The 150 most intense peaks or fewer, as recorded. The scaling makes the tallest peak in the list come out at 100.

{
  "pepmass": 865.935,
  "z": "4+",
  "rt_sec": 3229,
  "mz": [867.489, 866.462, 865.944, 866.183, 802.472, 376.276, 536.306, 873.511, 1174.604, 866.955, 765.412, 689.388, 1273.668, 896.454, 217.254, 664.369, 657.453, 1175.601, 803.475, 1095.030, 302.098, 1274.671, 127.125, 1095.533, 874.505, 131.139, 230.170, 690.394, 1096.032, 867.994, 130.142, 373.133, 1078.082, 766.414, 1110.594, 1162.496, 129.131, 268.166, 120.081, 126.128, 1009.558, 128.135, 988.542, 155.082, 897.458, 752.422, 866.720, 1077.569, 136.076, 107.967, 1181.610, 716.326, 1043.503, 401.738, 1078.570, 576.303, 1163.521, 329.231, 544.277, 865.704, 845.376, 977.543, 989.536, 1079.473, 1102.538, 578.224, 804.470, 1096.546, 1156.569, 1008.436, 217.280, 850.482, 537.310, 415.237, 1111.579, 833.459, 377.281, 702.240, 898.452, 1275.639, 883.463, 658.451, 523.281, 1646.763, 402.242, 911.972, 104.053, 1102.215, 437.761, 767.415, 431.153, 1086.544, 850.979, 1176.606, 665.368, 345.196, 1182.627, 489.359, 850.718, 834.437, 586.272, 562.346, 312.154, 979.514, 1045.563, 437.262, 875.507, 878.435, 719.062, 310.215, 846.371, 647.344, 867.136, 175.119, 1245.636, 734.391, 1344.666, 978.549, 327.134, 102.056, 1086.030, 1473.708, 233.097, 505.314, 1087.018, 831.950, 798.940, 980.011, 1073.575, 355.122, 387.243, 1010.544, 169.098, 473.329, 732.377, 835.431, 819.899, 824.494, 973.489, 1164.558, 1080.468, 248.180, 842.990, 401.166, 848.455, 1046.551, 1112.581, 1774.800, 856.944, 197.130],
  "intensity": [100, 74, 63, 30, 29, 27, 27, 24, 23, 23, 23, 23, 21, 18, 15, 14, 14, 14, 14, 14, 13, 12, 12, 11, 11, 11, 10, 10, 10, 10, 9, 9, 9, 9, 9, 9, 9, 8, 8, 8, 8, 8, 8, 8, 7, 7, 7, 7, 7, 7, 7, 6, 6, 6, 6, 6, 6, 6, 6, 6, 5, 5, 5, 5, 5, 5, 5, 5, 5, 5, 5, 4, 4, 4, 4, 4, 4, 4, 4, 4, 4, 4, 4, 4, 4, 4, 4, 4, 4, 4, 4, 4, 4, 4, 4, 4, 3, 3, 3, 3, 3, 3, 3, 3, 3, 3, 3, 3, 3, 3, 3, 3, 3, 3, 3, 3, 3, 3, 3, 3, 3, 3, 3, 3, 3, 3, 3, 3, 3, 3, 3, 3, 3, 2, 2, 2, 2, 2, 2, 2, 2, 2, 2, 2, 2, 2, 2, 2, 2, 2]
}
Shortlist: {"[+229.1629]-MNTLLANGEVPGLFEGDEYATLMTQC[+57.0215]K[+229.1629]": "99%"}
Molecular formula: C145[13C]8H244N34[15N]2O48S3; Monoisotopic mass: 3459.7130 Da; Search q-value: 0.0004; Observed mass: 3459.711 Da
Fragment matches: imm(E) (102.056), imm(M) (104.053), imm(F) (120.081), tag reporter (126.128), tag reporter (127.125), tag reporter (128.135), tag reporter (129.131), tag reporter (130.142), tag reporter (131.139), imm(Y) (136.076), intact tag (230.170), int PGL (268.166), int EGD (302.098), y1 (376.276), y1 13C (377.281), int PGLF (415.237), y2 (536.306), y2 13C (537.310), int PGLFE (544.277), b3 (576.303), y3-NH3 (647.344), y3 (664.369), y3 13C (665.368), b4 (689.388), b4 13C (690.394), y4 (765.412), y4 13C (766.414), y4 13C2 (767.415), b5 (802.472), b5 13C (803.475), b6 (873.511), y5-H2O (878.435), y5 (896.454), y5 13C (897.458), y6 (1009.558), y17-H2O²⁺ (1086.030), y17²⁺ (1095.030), y17²⁺ 13C (1095.533), y17²⁺ 13C2 (1096.032), y7 (1110.594), b9-NH3 (1156.569), y8 (1181.610), y9 (1344.666), y10 (1473.708), y13 (1774.800)

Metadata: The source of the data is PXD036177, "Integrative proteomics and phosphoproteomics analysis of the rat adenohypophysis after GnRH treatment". Species: Rattus norvegicus. Recorded for this sample: material: adenohypophysis; multiplexed conditions: negative control and GnRH (gonadorelin) treated. The protein sample was treated with trypsin for digestion. Note that the data were acquired on Q Exactive HF with HCD fragmentation.